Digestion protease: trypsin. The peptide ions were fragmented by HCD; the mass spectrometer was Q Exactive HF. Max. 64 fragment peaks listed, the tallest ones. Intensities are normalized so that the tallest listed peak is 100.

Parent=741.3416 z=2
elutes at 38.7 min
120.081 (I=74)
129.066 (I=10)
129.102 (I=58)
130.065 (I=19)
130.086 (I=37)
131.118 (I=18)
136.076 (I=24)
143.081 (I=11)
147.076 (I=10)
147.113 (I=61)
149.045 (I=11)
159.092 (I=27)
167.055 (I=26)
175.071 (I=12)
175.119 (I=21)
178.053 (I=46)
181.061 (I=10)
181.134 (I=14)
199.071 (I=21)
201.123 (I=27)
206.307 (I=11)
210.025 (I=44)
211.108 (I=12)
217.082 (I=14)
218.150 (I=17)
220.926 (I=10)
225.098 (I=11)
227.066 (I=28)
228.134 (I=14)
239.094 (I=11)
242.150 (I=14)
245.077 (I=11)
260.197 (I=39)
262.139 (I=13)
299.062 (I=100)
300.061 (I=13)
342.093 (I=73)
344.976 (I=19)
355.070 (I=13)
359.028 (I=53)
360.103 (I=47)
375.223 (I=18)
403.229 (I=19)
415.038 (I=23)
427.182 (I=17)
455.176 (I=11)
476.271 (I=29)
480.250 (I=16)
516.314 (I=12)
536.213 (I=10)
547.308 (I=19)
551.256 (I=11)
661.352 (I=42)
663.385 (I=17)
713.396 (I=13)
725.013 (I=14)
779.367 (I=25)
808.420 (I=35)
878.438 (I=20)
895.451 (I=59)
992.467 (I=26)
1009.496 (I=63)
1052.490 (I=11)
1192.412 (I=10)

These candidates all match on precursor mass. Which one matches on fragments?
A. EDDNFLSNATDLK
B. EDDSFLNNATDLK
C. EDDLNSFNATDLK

Choose C, EDDLNSFNATDLK.

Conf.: 99%
Explained peaks:
m/z 120.081: imm(F)
m/z 342.093: b3-H2O
m/z 1009.496: y9
m/z 147.113: y1
m/z 895.451: y8
m/z 129.102: y1-H2O
m/z 360.103: b3
m/z 661.352: y6
m/z 260.197: y2
m/z 130.086: y1-NH3
m/z 808.420: y7
m/z 476.271: y4
m/z 227.066: b2-H2O
m/z 992.467: y9-NH3
m/z 547.308: y5
m/z 375.223: y3
m/z 228.134: LN internal
m/z 217.082: a2
m/z 245.077: b2
m/z 455.176: b4-H2O